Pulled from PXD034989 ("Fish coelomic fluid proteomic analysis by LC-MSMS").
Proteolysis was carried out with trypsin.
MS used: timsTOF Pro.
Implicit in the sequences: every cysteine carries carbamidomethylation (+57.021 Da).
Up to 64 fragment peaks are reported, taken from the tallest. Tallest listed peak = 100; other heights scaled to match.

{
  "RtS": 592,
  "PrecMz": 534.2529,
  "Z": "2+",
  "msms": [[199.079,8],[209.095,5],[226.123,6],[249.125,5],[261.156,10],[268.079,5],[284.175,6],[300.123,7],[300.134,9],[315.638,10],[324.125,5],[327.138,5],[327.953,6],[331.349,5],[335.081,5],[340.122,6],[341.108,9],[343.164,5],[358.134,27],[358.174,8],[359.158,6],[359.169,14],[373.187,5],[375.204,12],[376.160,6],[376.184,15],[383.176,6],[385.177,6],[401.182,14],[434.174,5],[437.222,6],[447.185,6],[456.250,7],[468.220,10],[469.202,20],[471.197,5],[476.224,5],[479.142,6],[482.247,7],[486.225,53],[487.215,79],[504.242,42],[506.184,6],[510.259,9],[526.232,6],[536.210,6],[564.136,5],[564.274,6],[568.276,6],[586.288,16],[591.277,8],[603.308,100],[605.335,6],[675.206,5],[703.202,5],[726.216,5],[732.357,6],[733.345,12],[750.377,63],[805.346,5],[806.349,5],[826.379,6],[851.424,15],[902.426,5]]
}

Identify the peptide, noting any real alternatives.
ESTFVQDNK [confident, 99%]

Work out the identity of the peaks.
249.13: int. TF, 261.16: y2, 300.12: b3-H2O, 343.16: int. VQD, 358.13: int. QDN, 358.17: y3-H2O, 359.16: y3-NH3, 375.20: int. FVQ, 376.18: y3, 447.19: b4-H2O, 486.23: y4-H2O, 487.22: y4-NH3, 504.24: y4, 564.27: b5, 586.29: y5-NH3, 603.31: y5, 732.36: y6-H2O, 733.35: y6-NH3, 750.38: y6, 851.42: y7